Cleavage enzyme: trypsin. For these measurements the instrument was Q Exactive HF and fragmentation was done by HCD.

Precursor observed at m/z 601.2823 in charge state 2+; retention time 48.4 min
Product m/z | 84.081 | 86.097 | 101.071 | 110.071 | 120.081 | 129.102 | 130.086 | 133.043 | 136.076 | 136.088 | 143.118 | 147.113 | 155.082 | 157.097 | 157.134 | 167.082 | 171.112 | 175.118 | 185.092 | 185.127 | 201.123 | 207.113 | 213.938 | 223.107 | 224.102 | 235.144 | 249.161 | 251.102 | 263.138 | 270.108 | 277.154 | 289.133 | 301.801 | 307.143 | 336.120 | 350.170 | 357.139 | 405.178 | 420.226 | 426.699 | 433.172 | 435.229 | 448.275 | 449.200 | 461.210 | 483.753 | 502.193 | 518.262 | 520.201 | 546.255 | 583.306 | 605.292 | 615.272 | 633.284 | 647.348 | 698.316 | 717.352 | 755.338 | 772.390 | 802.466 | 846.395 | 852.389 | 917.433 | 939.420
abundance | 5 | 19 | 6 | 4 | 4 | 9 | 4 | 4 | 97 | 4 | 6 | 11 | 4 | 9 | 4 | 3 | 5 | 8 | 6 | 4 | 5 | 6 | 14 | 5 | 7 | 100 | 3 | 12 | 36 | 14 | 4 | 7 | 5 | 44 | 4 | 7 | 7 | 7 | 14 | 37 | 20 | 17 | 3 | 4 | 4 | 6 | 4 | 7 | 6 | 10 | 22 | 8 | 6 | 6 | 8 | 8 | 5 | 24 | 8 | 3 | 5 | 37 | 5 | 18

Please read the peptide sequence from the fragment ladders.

The precursor at m/z 601.2823, charge 2+, has a neutral mass of 1200.550 Da.

y ions: C-terminus first, starting mass water plus a proton (19.018):
y1 147.113: +128.095 = K
y2 307.143: +160.030 = C(+57.02)
y3 420.226: +113.083 = L/I
y5 698.316: +278.090 = a gap that may be D + Y, or F + M, or M + M(+15.99) (this step gives no order)
y6 755.338: +57.022 = G
y7 852.389: +97.051 = P
y8 939.420: +87.031 = S
Last y -> MH+ (whole peptide): 262.14 = a gap that may be V + Y (this step gives no order)

b series, N-terminal end first, starting from the mass of a proton (1.007):
b2 263.138: +262.131 = a gap that may be V + Y (this step gives no order)
b3 350.170: +87.032 = S

Putting the steps together: [262.131 Da]SPG[278.090 Da]LC(cam)K. This is not a full sequence. Leu and Ile weigh the same, so both are written L.

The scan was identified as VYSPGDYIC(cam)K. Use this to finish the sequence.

262.131 Da is VY, whose residues add up to 262.132.
278.090 Da is DY, whose residues add up to 278.090.
Its calculated mass is 1200.549 Da, and the precursor gives 1200.550.

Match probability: 99%
Fragment ions: [(147.113, "y1"), (307.143, "y2"), (420.226, "y3"), (698.316, "y5"), (755.338, "y6"), (852.389, "y7"), (426.699, "y7(2+)"), (939.420, "y8"), (263.138, "b2"), (350.170, "b3"), (129.102, "y1-18"), (130.086, "y1-17"), (289.133, "y2-18"), (461.210, "y8-18(2+)"), (235.144, "a2"), (155.082, "int(PG)"), (157.097, "int(SP-28)"), (167.082, "int(SP-18)"), (185.092, "int(SP)"), (223.107, "int(YS-28)"), (249.161, "int(YI-28)"), (251.102, "int(YS)"), (270.108, "int(PGD)"), (277.154, "int(YI)"), (336.120, "int(GDY)"), (357.139, "int(SPGD)"), (405.178, "int(YSPG)"), (433.172, "int(PGDY)"), (449.200, "int(GDYI)"), (546.255, "int(PGDYI)"), (84.081, "imm K-17"), (86.097, "imm L/I"), (133.043, "imm C(cam)"), (136.076, "imm Y")]